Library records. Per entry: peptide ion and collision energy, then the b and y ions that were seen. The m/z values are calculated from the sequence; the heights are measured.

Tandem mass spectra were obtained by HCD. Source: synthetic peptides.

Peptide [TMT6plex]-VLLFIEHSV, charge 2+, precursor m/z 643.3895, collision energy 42
118.086 10 y1
205.118 40 y2
329.239 390 b1
342.177 150 y3
442.323 579 b2
471.220 10 y4
541.334 40 b7++
555.407 999 b3
584.850 20 b8++
702.475 939 b4
815.559 270 b5
944.602 220 b6

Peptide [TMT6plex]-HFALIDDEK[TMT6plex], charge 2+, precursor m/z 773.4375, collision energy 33
367.229 999 b1
376.276 350 y1
505.318 859 y2
514.298 619 b2
585.335 559 b3
620.345 589 y3
698.419 539 b4
735.372 470 y4
811.503 280 b5
848.456 450 y5
926.530 350 b6
961.540 290 y6
1032.578 500 y7
1041.557 370 b7
1170.599 90 b8
1179.646 709 y8

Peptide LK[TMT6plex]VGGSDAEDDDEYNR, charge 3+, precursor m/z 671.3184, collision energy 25
175.119 90 y1
289.162 110 y2
314.223 30 b4++
342.734 40 b5++
386.250 150 b6++
443.763 430 b7++
452.225 190 y3
471.349 559 b2
479.282 320 b8++
528.199 50 y8++
543.803 360 b9++
563.718 60 y9++
570.418 350 b3
581.268 160 y4
601.317 190 b10++
621.231 20 y10++
627.439 150 b4
658.830 70 b11++
664.747 40 y11++
684.461 140 b5
693.258 30 y12++
696.295 220 y5
716.344 70 b12++
721.769 100 y13++
771.303 140 y14++
780.865 50 b13++
811.322 320 y6
862.397 20 b14++
886.520 120 b7
919.418 20 b15++
926.349 999 y7
949.932 50 y15++
957.557 90 b8
1055.391 759 y8
1126.428 370 y9
1241.455 230 y10
1328.487 70 y11
1385.509 60 y12
1442.530 60 y13

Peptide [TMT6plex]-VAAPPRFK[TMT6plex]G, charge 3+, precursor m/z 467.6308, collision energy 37
329.239 150 b1
400.276 360 b2
411.263 70 b6++
417.263 20 y5++
433.297 190 y2
465.790 170 y6++
471.313 999 b3
501.308 70 y7++
536.827 260 y8++
568.366 20 b4
580.366 290 y3
833.519 20 y5
930.572 90 y6
1001.609 20 y7
1072.646 60 y8

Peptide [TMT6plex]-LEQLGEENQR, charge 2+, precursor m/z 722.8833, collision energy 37
175.119 769 y1
303.178 140 y2
343.254 619 b1
417.220 480 y3
472.297 779 b2
546.263 430 y4
600.355 999 b3
675.306 80 y5
713.440 509 b4
732.327 440 y6
770.461 390 b5
845.411 320 y7
899.504 619 b6
973.470 420 y8
1028.546 330 b7
1102.512 639 y9
1142.589 220 b8